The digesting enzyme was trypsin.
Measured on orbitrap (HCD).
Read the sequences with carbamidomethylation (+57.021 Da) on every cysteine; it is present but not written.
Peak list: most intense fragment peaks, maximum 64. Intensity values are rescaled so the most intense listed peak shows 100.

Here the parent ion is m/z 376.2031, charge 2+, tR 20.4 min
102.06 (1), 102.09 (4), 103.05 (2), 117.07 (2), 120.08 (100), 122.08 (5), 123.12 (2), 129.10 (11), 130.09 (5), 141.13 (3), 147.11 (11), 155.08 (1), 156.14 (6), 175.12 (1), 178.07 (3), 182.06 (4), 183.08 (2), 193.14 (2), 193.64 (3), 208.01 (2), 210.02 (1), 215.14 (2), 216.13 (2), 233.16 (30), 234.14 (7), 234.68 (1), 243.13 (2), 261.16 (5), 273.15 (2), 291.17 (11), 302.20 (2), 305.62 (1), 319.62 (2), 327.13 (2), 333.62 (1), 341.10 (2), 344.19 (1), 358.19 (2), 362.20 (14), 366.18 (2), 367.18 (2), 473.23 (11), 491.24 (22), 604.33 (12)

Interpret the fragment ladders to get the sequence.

The precursor ion at m/z 376.2031 carries charge 2+, so its neutral mass is 750.392 Da.

y ions read from the C-terminal end; the starting point is water plus a proton (19.018):
y1 147.11: +128.09 = K
y2 234.14: +87.03 = S
y3 291.17: +57.03 = G
y4 362.20: +71.03 = A
y5 491.24: +129.04 = E
y6 604.33: +113.09 = L/I
What is left from the last y ion to MH+: 147.07 = F

The matched peptide is FLEAGSK, calculated mass 750.391 Da. Caveat: nothing in these steps tells L from I.

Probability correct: 99%
Assignments: 147.11 = y1; 234.14 = y2; 291.17 = y3; 362.20 = y4; 491.24 = y5; 604.33 = y6; 261.16 = b2; 129.10 = y1-H2O; 130.09 = y1-NH3; 216.13 = y2-H2O; 273.15 = y3-H2O; 344.19 = y4-H2O; 473.23 = y5-H2O; 233.16 = a2; 215.14 = internal LE-CO; 243.13 = internal LE; 102.06 = E immonium; 120.08 = F immonium